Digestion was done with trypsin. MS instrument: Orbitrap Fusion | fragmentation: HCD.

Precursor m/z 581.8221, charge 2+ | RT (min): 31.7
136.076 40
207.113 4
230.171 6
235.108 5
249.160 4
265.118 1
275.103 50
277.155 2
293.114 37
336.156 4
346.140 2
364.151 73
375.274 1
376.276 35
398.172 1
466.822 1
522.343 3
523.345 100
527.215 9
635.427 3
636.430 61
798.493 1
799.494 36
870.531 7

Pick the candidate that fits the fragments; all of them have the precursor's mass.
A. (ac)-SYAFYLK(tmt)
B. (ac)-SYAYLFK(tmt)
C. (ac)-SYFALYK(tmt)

Option: B; peptide: (ac)-SYAYLFK(tmt). Matched b and y ions: 5 for A, 8 for B and 3 for C.

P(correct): 0.99
Fragment ions: Y immonium = 136.076, internal YA-CO = 207.113, whole tag = 230.171, internal YA = 235.108, internal YL-CO = 249.160, a2 = 265.118, b2-H2O = 275.103, internal YL = 277.155, b2 = 293.114, a3 = 336.156, b3-H2O = 346.140, b3 = 364.151, y1 = 376.276, internal YAY = 398.172, y2 = 523.345, b4 = 527.215, y3 = 636.430, y4 = 799.494, y5 = 870.531